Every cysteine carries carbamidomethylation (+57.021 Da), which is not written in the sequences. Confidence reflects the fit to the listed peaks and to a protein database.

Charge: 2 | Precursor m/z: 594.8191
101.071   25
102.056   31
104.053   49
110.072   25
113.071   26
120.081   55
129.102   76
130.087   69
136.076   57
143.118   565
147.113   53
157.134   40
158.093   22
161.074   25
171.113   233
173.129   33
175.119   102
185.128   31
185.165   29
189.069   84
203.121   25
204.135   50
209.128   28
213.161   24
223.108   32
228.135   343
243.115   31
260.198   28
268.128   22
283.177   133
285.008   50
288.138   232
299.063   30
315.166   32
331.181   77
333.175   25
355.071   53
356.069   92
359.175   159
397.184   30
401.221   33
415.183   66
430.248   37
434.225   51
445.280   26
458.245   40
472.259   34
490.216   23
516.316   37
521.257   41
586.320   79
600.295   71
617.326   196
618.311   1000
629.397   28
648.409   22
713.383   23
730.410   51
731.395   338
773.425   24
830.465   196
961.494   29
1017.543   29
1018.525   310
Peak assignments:
- y1 +K, 147.11
- y2 +G, 204.14
- y3 +Q(deam), 333.18
- y4 +T, 434.23
- y5 +S, 521.26
- y6 +P, 618.31
- y7 +I, 731.40
- y8 +V, 830.47
- y9 +M, 961.49
- y10 +G, 1018.53
- b2 +AV, 171.11
- b3 +G, 228.14
- b4 +M, 359.18
- b5 +V, 458.25
- y1-H2O, 129.10
- y1-NH3, 130.09
- y3-H2O, 315.17
- y6-H2O, 600.30
- y7-H2O, 713.38
- a2, 143.12
- a4, 331.18
- a5, 430.25
- GM-CO internal, 161.07
- VI-CO internal, 185.17
- GM internal, 189.07
- VI internal, 213.16
- VGM internal, 288.14
- GMVI internal, 401.22
- PSTQ(deam) internal, 415.18
- M immonium, 104.05
Putative IDs:
1. AVGMVIPSTQ(deam)GK, 99%
PTMs: deamidation on Q10; Theoretical neutral mass: 1187.6220 Da; Precursor mass error: +1.4 ppm; Explained intensity: 74%; Cleavages seen: 10 of 11; Residues the ladder does not order: A1-V2

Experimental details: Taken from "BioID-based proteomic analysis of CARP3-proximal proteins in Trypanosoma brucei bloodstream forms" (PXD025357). Sample species: Trypanosoma brucei. Conditions of this sample: material: cells; time: bloodstream form. Digestion of the proteins employed trypsin. Spectrometer: Q Exactive. Where isotope peaks gave a fragment's charge, it was converted to its singly charged m/z.